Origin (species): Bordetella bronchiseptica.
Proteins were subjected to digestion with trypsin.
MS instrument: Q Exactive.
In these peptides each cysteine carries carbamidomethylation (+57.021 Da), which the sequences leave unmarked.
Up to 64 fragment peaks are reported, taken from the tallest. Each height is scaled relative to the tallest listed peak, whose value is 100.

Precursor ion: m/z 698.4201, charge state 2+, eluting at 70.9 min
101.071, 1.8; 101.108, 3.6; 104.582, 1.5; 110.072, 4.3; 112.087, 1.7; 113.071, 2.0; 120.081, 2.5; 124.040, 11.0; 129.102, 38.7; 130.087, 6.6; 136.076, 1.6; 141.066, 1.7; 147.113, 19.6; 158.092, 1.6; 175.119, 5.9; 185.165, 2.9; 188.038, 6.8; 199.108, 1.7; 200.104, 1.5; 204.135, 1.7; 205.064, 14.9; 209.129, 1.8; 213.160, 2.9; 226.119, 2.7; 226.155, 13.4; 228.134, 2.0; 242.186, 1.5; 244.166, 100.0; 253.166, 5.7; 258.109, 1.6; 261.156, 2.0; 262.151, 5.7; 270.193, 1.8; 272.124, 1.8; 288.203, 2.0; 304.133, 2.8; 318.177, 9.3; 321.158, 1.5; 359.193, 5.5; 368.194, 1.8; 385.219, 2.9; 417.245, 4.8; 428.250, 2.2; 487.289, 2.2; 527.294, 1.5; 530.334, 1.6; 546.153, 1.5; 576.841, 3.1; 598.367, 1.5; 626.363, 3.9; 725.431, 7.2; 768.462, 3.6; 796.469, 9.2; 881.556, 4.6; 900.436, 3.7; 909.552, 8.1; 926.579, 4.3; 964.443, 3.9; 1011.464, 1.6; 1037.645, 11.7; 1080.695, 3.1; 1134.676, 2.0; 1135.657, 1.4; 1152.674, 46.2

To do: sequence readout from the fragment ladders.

Precursor (2+) at m/z 698.4201: neutral mass 1394.826 Da.

y series, reading in from the C-terminus, initial value water plus a proton (19.018):
y1 147.113: +128.095 = K
y2 244.166: +97.053 = P
y3 359.193: +115.027 = D
y4 487.289: +128.096 = K
MH+ - last y ion: 908.54 = a gap of unknown composition

b series from the N-terminal end, starting value H+ (1.007):
b2 270.193: +269.186 = a gap (could be L/I + R, in either order)
b3 385.219: +115.026 = D
b5 527.294: +142.075 = tentatively A + A
b6 626.363: +99.069 = V
b7 725.431: +99.068 = V
b8 796.469: +71.038 = A
b9 909.552: +113.083 = L/I
b10 1037.645: +128.093 = K
b11 1152.674: +115.029 = D
Subtract the last b ion from the whole peptide (MH+, less water): 225.15 = a gap (could be K + P, in either order)

These singly charged ions give only part of the sequence: (269.186 Da)D(142.075 Da)VVALKDPK. L stands for leucine or isoleucine, which have the same mass.

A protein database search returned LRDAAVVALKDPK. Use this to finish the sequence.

Gap 269.186 -> LR (269.185)
Gap 142.075 -> AA (142.074)
Whole peptide: calculated 1394.825 Da, measured 1394.826.

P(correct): 0.99
Peak identities:
244.166 → y2
1152.674 → b11
129.102 → y1-H2O
147.113 → y1
226.155 → y2-H2O
1037.645 → b10
796.469 → b8
909.552 → b9
725.431 → b7
130.087 → y1-NH3
253.166 → b2-NH3
359.193 → y3
881.556 → a9
626.363 → b6
101.108 → imm. K
576.841 → b11²⁺
385.219 → b3
428.250 → int(ALKD)
487.289 → y4
368.194 → b3-NH3
270.193 → b2
112.087 → imm. R-NH3
258.109 → int(DAA)
527.294 → b5
598.367 → a6
242.186 → int(LK)
1135.657 → b11-NH3
Likely also present: GM(ox)VQGM(ox)DDIVGGGK, charge 2, m/z 698.32; its peaks: y2 204.135, b2 205.064, y3 261.156, b3 304.133, y4 318.177, y5 417.245, y6 530.334, y10 964.443